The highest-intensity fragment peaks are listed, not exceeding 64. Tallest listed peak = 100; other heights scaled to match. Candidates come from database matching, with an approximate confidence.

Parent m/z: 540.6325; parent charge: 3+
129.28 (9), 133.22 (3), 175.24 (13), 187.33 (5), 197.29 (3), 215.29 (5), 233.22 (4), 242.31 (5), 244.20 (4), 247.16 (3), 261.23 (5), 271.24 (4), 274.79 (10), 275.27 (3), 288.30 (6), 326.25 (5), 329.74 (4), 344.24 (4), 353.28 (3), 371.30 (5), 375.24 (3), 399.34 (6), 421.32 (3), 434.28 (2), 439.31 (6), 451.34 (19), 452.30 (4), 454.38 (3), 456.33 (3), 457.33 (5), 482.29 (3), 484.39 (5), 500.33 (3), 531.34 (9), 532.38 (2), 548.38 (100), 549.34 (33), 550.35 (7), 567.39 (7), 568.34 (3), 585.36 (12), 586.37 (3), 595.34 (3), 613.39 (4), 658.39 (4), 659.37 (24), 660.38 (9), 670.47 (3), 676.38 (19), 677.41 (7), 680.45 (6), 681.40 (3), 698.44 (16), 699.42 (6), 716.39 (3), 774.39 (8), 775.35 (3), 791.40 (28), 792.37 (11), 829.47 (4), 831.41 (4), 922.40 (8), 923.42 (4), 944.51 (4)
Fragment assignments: 175.24 y1; 288.30 y2; 451.34 y3; 548.38 y4; 274.79 y4(2+); 676.38 y5; 791.40 y6; 922.40 y7; 242.31 b2; 371.30 b3; 484.39 b4; 698.44 b6; 829.47 b7; 944.51 b8; 271.24 y2-NH3; 434.28 y3-NH3; 531.34 y4-NH3; 659.37 y5-NH3; 774.39 y6-NH3; 353.28 b3-H2O; 567.39 b5-H2O; 680.45 b6-H2O; 585.36 b5 or b10(2+); 452.30 y3 M+1; 532.38 y4-NH3 M+1; 549.34 y4 M+1; 660.38 y5-NH3 M+1; 677.41 y5 M+1; 681.40 b6-H2O M+1; 699.42 b6 M+1; 775.35 y6-NH3 M+1; 792.37 y6 M+1; 923.42 y7 M+1
Assignment: LKELTLMDQPYIR, 99%
PTMs: none; Chemical formula: C73H122N18O21S; Calculated mass: 1618.8753 Da; From protein: Elongation factor Ts (tsf, Q116Q3); Order not fixed by the main ion series: L1-K2, T5-L6

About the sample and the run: organism=Trichodesmium erythraeum IMS101. Sample conditions: strain: IMS101. Proteins were proteolysed with trypsin. Instrument of acquisition: Orbitrap Fusion. Fragment tolerance: 0.5 m/z.